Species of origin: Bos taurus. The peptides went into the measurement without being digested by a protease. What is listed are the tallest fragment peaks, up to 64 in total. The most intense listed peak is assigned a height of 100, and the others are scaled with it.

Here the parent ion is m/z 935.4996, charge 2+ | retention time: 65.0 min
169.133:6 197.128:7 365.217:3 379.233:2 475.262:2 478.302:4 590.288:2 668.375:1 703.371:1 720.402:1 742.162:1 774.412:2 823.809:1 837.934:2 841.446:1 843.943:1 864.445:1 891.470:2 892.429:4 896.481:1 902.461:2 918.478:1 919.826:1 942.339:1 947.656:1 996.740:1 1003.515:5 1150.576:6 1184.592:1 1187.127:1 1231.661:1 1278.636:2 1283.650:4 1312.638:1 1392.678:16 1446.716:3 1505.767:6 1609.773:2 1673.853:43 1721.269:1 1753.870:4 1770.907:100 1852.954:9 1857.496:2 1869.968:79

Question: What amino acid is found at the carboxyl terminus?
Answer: Alanine, A.

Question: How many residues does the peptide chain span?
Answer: The peptide is 17 residues long.

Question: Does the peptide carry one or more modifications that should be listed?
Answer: No, nothing to report.

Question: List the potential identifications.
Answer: VPPAINQFTQALDRQTA (prob. 99%)

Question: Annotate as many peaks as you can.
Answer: 169.133 a2, 197.128 b2, 365.217 b4, 379.233 int(PPAI), 475.262 y4, 478.302 b5, 590.288 y5, 703.371 y6, 720.402 b7, 774.412 y7, 902.461 y8, 1003.515 y9, 1150.576 y10, 1278.636 y11, 1392.678 y12, 1505.767 y13, 1673.853 y15, 1753.870 y16-NH3, 1770.907 y16, 1869.968 parent

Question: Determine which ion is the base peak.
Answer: The peak at m/z 1770.907 is assigned to y16, which represents the last 16 residues (PPAINQFTQALDRQTA), charge 1+.

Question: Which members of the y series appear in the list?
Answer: y4, y5, y6, y7, y8, y9, y10, y11, y12, y13, y15 and y16.